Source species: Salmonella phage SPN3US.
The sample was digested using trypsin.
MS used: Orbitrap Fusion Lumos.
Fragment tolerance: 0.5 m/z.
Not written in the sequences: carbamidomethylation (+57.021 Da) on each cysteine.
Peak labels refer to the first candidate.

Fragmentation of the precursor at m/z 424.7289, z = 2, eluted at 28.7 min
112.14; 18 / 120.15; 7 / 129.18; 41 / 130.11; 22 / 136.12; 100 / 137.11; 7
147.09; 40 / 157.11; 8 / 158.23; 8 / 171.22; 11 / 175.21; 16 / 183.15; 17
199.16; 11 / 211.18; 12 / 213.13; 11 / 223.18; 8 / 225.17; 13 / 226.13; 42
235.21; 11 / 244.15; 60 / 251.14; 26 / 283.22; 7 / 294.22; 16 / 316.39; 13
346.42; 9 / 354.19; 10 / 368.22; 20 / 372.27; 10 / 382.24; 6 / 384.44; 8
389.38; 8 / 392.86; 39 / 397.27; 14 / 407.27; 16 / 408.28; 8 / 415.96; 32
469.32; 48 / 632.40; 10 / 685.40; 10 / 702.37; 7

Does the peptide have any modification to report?
Negative.

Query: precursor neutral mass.
It is 847.443 Da, since (m/z − 1.00728) × 2 gives that value.

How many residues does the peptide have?
7 residues in total.

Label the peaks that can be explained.
147.09 → y1 +K
244.15 → y2 +P
372.27 → y3 +K
469.32 → y4 +P
235.21 → y4++
632.40 → y5 +Y
129.18 → y1-H2O
226.13 → y2-H2O
354.19 → y3-H2O
199.16 → b2-H2O
685.40 → b6-NH3
415.96 → prec-H2O++
136.12 → imm Y

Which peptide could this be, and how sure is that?
  ESYPKPK | 99%

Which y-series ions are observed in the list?
y1, y2, y3, y4 and y5.

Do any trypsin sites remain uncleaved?
No.

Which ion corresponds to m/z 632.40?
Peak at m/z 632.40, assigned y5: the last 5 residues (YPKPK), charge 1+.